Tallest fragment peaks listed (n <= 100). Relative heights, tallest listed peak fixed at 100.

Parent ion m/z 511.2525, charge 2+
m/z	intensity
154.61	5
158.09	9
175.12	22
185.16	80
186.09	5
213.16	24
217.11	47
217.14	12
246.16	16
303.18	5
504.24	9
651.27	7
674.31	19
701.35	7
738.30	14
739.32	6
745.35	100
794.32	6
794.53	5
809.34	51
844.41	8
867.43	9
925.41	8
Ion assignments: y1 (175.12); y2 (246.16); y4 (504.24); y5 (651.27); y6 (738.30); y7 (809.34); b2 (213.16); y1-NH3 (158.09); y6-CH4SO (674.31); y7-CH4SO (745.35); y8-CH4SO (844.41); a2 (185.16)
Best match: LVASM[Oxidation]EEAR
How sure: near certain, 99%
Formula: C41H72N12O16S
Intensity explained: 76%
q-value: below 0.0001
Organism: Homo sapiens
Neutral mass: 1020.490 Da
Order not fixed by the main ion series: L1-V2

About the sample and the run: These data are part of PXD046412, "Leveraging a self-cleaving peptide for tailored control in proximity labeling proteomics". The sample was obtained from Homo sapiens. The study tests a T2A self-cleaving peptide and a non-cleavable mutant as matched controls for TurboID proximity labeling, so that the protein of interest is present in both experimental and control setups. It is applied to find interactors of the glucocorticoid receptor and the SARS-CoV-2 nucleocapsid and NSP7 proteins in doxycycline-inducible human cells. Protease: trypsin. The experiment used Q Exactive HF as its mass spectrometer. Peaks come from MaxQuant's processed lists, in which most multiply charged fragments are given as 1+.